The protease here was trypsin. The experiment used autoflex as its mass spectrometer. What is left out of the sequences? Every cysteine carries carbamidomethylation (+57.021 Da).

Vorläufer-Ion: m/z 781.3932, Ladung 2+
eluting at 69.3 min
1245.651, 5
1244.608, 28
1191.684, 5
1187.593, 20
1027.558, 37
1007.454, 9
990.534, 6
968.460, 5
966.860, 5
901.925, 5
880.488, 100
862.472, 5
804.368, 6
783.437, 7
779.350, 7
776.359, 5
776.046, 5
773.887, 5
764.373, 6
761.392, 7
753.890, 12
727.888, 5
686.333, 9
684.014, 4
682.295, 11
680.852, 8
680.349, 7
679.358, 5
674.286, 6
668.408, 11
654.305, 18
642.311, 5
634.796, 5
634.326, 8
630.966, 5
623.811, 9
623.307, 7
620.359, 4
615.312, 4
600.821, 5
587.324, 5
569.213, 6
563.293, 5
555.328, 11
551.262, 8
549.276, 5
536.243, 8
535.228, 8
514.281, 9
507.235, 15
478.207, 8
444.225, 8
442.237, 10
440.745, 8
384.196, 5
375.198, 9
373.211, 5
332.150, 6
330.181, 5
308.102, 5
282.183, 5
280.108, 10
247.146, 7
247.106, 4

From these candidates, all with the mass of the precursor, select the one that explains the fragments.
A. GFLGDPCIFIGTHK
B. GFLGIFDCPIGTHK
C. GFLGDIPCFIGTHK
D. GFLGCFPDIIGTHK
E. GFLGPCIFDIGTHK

Candidate D.

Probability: 99%
Fragment matches: b4 at 375.198 | y8++ at 440.745 | y4 at 442.237 | int(FLGC) at 478.207 | a5 at 507.235 | y9++ at 514.281 | b5 at 535.228 | y5 at 555.328 | a6 at 654.305 | y6 at 668.408 | y12++ at 679.358 | b6 at 682.295 | b7 at 779.350 | y7 at 783.437 | y8-H2O at 862.472 | y8 at 880.488 | b9 at 1007.454 | y9 at 1027.558 | y10 at 1187.593 | y11 at 1244.608